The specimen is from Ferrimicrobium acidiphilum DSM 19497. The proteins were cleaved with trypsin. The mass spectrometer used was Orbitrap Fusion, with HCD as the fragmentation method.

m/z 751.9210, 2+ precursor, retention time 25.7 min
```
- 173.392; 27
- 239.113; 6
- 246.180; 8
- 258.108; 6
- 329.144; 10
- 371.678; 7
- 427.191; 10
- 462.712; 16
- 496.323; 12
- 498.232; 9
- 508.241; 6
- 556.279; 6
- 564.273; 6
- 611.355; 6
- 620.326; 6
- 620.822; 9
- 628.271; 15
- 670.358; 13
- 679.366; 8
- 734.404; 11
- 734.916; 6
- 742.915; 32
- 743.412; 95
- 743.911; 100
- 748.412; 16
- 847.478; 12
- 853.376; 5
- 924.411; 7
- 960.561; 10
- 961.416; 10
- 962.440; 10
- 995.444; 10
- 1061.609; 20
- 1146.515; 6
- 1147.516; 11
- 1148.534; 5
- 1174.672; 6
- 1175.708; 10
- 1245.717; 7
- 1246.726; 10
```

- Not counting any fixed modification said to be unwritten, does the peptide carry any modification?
  No, nothing to report.

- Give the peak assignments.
  246.18 y2, 496.32 y4, 611.36 y5, 748.41 y6, 847.48 y7, 960.56 y8, 1061.61 y9, 1245.72 y11, 258.11 b2, 329.14 b3, 679.37 y12-NH3(2+), 564.27 b10-NH3(2+), 620.33 b11-H2O(2+), 620.82 b11-NH3(2+), 670.36 b12-NH3(2+), 742.92 prec-H2O(2+), 743.41 prec-NH3(2+), 743.91 prec-NH3(2+) 13C, 1246.73 y11 13C

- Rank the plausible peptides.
  1) QEALTLVHDHLVK (confidence 99%)

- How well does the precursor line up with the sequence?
  Calculated m/z: 751.9199; error: +1.4 ppm.

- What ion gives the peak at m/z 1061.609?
  The peak at m/z 1061.609 is the ion y9, which here means the last 9 residues (TLVHDHLVK), charge 1+.

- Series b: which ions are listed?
  b2 and b3.